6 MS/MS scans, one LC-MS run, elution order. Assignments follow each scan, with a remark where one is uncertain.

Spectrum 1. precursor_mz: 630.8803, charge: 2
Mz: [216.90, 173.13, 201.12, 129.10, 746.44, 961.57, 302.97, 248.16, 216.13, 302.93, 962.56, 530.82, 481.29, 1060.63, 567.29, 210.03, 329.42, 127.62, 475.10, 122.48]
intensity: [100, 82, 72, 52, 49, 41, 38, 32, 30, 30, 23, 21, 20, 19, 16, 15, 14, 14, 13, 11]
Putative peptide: SLVSKGTLVQTK
ID confidence: 0.90
Chemical formula: C55H101N15O18
Mass error: +0.9 ppm
Explained peaks: y1-18 at 129.10 | a2 at 173.13 | b2 at 201.12 | int. SK at 216.13 | y2 at 248.16 | y9^2 at 481.29 | y10^2 at 530.82 | y7 at 746.44 | y9 at 961.57

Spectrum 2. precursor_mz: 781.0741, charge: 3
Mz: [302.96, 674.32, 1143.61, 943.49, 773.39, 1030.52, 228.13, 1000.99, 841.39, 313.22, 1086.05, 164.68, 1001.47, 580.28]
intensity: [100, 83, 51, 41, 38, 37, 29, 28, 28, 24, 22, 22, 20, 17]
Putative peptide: GLGLDESGLAKQAASGLVGQENAR
ID confidence: 0.90
Chemical formula: C97H165N31O36
Mass error: -1.2 ppm
Protein: RuvB-like 1 (RUVBL1, Q9Y265)
Explained peaks: b3 at 228.13 | int. LAK at 313.22 | y6 at 674.32 | y7 at 773.39 | y9 at 943.49 | y20^2 at 1000.99 | y10 at 1030.52 | y22^2 at 1086.05

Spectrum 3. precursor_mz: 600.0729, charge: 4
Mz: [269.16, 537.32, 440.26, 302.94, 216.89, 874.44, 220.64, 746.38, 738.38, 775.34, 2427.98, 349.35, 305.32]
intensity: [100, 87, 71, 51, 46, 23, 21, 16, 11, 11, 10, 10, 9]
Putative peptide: AMTKDNNLLGRFDLTGIPPAPR
ID confidence: 0.30
Other contenders: AMTKDNNLLGRFELSGIPPAPR 0.25; other 0.45
The evidence is split between these peptides.
Explained peaks for the first candidate: y4^2 at 220.64 | y5^2 at 269.16 | y4 at 440.26 | y5 at 537.32 | b7 at 775.34 | b16^2 at 874.44

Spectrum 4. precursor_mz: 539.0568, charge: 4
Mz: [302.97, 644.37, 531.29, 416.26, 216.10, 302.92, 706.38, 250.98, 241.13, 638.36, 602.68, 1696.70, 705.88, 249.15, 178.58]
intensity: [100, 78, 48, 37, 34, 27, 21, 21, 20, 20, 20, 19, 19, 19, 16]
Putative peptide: SQALEKLGRLDQAVLDLQR
ID confidence: 0.90
Chemical formula: C92H161N29O30
Mass error: +0.8 ppm
Protein: Protein unc-45 homolog A (UNC45A, Q9H3U1)
Explained peaks: b2 at 216.10 | y3 at 416.26 | y4 at 531.29 | y5 at 644.37

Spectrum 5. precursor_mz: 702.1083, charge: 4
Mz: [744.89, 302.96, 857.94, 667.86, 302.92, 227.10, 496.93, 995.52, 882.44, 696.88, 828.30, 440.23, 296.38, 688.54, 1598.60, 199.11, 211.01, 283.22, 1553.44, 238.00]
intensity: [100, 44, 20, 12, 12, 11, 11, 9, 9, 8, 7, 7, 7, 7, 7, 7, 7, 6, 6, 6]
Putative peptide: MKISSLEASGSPEPGPELLAEELQHR
ID confidence: 0.60
Other contenders: other 0.40
Explained peaks: int. PE-28 at 199.11 | int. PE at 227.10 | y3 at 440.23 | y13^3 at 496.93 | y11^2 at 667.86 | y13^2 at 744.89 | y15^2 at 857.94 | y7 at 882.44 | y8 at 995.52

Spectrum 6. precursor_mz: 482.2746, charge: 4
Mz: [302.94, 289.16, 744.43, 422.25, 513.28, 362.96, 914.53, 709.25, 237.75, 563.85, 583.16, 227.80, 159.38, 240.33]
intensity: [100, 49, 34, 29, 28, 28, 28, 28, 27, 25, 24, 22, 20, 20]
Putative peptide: GRGELASEVLAVLKVDNR
ID confidence: 0.90
Chemical formula: C82H144N26O27
Mass error: -0.1 ppm
Protein: Serine/threonine-protein kinase N3 (PKN3, Q6P5Z2)
Explained peaks: y2 at 289.16 | y7^2 at 422.25 | b5 at 513.28 | y10^2 at 563.85 | y6 at 744.43 | y8 at 914.53

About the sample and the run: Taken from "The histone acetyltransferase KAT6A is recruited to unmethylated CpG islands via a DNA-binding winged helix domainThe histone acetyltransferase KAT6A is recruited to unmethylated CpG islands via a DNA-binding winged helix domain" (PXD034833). The sample derives from Homo sapiens. The digest was prepared with trypsin. Measured on Q Exactive HF (HCD).